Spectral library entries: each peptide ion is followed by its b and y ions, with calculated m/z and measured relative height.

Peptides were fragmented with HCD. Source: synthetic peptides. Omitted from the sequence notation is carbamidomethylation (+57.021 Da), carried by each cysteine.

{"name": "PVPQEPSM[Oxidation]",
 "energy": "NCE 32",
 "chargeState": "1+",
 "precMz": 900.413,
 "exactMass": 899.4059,
 "mz_values": [166.053,197.128,253.085,294.181,350.138,422.240,479.181,551.282,607.239,704.292,803.360],
 "intensity_values": [99,62,271,25,999,49,173,185,25,900,37],
 "assignment": ["y1","b2","y2","b3","y3","b4","y4","b5","y5","y6","y7"]}

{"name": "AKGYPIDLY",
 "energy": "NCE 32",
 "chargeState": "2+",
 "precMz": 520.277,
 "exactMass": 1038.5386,
 "mz_values": [182.081,200.139,257.161,259.142,295.165,315.684,373.198,410.192,420.224,429.740,517.277,620.329,630.361,745.388,858.472],
 "intensity_values": [979,120,20,50,310,20,60,20,300,30,110,190,170,999,260],
 "assignment": ["y1","b2","b3","b5²⁺","y2","b6²⁺","b7²⁺","y3","b4","b8²⁺","b5","y5","b6","b7","b8"]}

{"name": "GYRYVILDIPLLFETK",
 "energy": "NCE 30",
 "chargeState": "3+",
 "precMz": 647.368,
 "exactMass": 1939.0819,
 "mz_values": [147.113,248.160,320.166,376.708,377.203,424.250,433.250,480.792,490.764,524.271,540.257,595.832,637.356,639.325,750.440,752.409,847.492,865.493,960.576,980.520,1075.603,1093.604,1188.688],
 "intensity_values": [20,110,20,30,60,549,20,20,80,160,20,20,250,150,140,280,979,70,40,999,80,200,20],
 "assignment": ["y1","y2","b5²⁺","b6²⁺","y3","y7²⁺","b7²⁺","y8²⁺","b8²⁺","y4","b4","b10²⁺","y5","b5","y6","b6","y7","b7","y8","b8","y9","b9","y10"]}

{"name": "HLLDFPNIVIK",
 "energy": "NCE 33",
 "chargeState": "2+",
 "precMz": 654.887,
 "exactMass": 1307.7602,
 "mz_values": [147.113,251.150,260.197,359.265,362.195,364.234,419.216,472.349,475.758,479.261,525.293,586.392,626.330,683.445,830.513,837.425,945.540,950.509,1049.578,1058.625,1162.662,1171.708],
 "intensity_values": [250,999,300,140,80,100,120,50,100,180,30,20,350,280,270,679,220,370,220,619,30,180],
 "assignment": ["y1","b2","y2","y3","b6²⁺","b3","b7²⁺","y4","b8²⁺","b4","b9²⁺","y5","b5","y6","y7","b7","y8","b8","b9","y9","b10","y10"]}

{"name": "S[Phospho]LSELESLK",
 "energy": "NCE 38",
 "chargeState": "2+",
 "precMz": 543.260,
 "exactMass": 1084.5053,
 "mz_values": [147.113,260.197,281.090,347.229,368.122,476.271,589.356,718.398,805.430],
 "intensity_values": [999,320,110,639,30,450,699,290,699],
 "assignment": ["y1","y2","b2","y3","b3","y4","y5","y6","y7"]}

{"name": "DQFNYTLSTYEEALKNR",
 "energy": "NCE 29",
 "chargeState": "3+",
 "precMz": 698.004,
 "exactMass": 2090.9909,
 "mz_values": [175.119,244.093,289.162,365.714,391.161,417.257,430.235,505.204,511.767,530.341,562.291,601.378,605.807,662.349,668.267,712.873,730.421,794.404,851.426,859.463,924.960,1022.527,1123.574,1210.606,1323.690,1424.738,1587.801],
 "intensity_values": [60,999,90,10,110,120,20,30,50,80,110,120,410,390,50,659,140,509,509,180,679,190,150,330,110,80,20],
 "assignment": ["y1","b2","y2","y6²⁺","b3","y3","y7²⁺","b4","y8²⁺","y4","y9²⁺","y5","y10²⁺","y11²⁺","b5","y12²⁺","y6","y13²⁺","y14²⁺","y7","y15²⁺","y8","y9","y10","y11","y12","y13"]}

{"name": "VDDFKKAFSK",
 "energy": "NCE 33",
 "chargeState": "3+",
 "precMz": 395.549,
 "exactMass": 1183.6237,
 "mz_values": [147.113,215.103,234.145,354.724,381.213,428.258,452.250,485.771,543.285,580.345,708.440,855.509],
 "intensity_values": [859,60,919,100,380,869,719,440,929,999,579,200],
 "assignment": ["y1","b2","y2","y6²⁺","y3","y7²⁺","y4","y8²⁺","y9²⁺","y5","y6","y7"]}

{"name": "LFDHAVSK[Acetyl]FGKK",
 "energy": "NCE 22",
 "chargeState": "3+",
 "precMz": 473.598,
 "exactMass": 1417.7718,
 "mz_values": [147.113,240.152,261.160,325.205,332.229,342.179,368.721,376.187,418.255,453.774,470.748,479.298,522.303,579.817,584.283,636.840,649.403,653.351,683.351,736.435,770.383,835.504,906.541,940.489],
 "intensity_values": [20,10,100,10,50,20,40,10,10,40,30,100,180,999,10,10,20,999,40,90,10,30,30,10],
 "assignment": ["y1","y4²⁺","b2","y5²⁺","y3","b6²⁺","y6²⁺","b3","y7²⁺","y8²⁺","b8²⁺","y4","y9²⁺","y10²⁺","b5","b11²⁺","y5","y11²⁺","b6","y6","b7","y7","y8","b8"]}